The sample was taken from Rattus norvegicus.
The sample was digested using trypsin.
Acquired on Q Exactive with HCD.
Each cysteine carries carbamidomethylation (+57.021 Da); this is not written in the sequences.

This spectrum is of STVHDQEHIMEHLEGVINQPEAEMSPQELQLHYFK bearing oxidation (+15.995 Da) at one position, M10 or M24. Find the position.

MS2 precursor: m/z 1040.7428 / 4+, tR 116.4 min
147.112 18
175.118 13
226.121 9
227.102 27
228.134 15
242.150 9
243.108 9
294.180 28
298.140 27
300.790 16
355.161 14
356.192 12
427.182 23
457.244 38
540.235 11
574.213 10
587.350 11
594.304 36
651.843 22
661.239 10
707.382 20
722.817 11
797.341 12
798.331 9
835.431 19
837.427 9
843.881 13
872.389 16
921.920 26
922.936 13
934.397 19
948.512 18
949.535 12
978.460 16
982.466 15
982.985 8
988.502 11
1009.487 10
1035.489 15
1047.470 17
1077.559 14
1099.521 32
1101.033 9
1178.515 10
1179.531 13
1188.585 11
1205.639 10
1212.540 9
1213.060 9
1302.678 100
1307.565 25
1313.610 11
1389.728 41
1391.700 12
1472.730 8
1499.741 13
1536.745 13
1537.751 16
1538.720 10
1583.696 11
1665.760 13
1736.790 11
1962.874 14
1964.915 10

The observation of b16 2+ at 921.920, b19 2+ at 1099.521 and b11 at 1307.565 is consistent with M24 and inconsistent with M10. The site turns out to be M24: STVHDQEHIMEHLEGVINQPEAEM[Oxidation]SPQELQLHYFK.

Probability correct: 0.99
Matched peaks: 147.112 = y1, 227.102 = int PE, 228.134 = int IN, 242.150 = int LQ, 243.108 = int NQ, 294.180 = y2, 298.140 = int PEA, 355.161 = int QPE, 356.192 = int INQ, 427.182 = int PEAE, 457.244 = y3, 540.235 = b5, 574.213 = int PEAEM[Oxidation], 594.304 = y4, 651.843 = y10 2+, 707.382 = y5, 722.817 = b12 2+, 797.341 = b7, 835.431 = y6, 843.881 = b14 2+, 872.389 = b15 2+, 921.920 = b16 2+, 934.397 = b8, 948.512 = y7, 978.460 = b17 2+, 1035.489 = b18 2+, 1047.470 = b9, 1077.559 = y8, 1099.521 = b19 2+, 1178.515 = b10, 1188.585 = y9-NH3, 1205.639 = y9, 1302.678 = y10, 1307.565 = b11, 1389.728 = y11, 1536.745 = y12, 1537.751 = y12 iso1